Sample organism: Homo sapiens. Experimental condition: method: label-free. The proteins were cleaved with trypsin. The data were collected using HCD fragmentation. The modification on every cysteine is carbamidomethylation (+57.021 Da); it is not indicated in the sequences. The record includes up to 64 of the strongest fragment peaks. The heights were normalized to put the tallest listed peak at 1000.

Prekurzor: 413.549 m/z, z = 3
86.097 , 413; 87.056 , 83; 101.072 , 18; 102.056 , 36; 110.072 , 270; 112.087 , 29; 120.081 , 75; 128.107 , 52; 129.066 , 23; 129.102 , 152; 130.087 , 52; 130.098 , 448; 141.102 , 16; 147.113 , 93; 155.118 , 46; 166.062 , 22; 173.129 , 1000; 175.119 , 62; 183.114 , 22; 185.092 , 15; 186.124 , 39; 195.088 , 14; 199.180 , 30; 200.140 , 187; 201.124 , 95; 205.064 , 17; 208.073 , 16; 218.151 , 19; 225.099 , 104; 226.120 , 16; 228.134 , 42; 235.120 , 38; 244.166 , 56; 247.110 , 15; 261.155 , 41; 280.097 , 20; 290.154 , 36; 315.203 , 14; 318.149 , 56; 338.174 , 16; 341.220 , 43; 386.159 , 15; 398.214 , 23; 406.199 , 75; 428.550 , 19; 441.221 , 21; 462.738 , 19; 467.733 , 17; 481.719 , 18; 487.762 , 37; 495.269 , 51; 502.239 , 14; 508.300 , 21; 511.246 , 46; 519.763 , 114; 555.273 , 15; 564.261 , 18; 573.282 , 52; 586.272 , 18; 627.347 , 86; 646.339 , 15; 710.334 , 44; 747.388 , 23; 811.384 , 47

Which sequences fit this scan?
{"SINITHAM(ox)AHK": "95%"}

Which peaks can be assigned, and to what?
{"147.113": "y1", "502.239": "y4", "573.282": "y5", "710.334": "y6", "811.384": "y7", "406.199": "y7 2+", "462.738": "y8 2+", "519.763": "y9 2+", "201.124": "b2", "129.102": "y1-H2O", "130.087": "y1-NH3", "646.339": "y6-CH4SO", "747.388": "y7-CH4SO", "487.762": "y9-CH4SO 2+", "511.246": "y9-NH3 2+", "183.114": "b2-H2O", "173.129": "a2", "200.140": "int. IN-CO", "228.134": "int. IN", "341.220": "int. INI", "86.097": "imm. L/I", "87.056": "imm. N", "110.072": "imm. H"}

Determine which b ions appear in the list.
b2.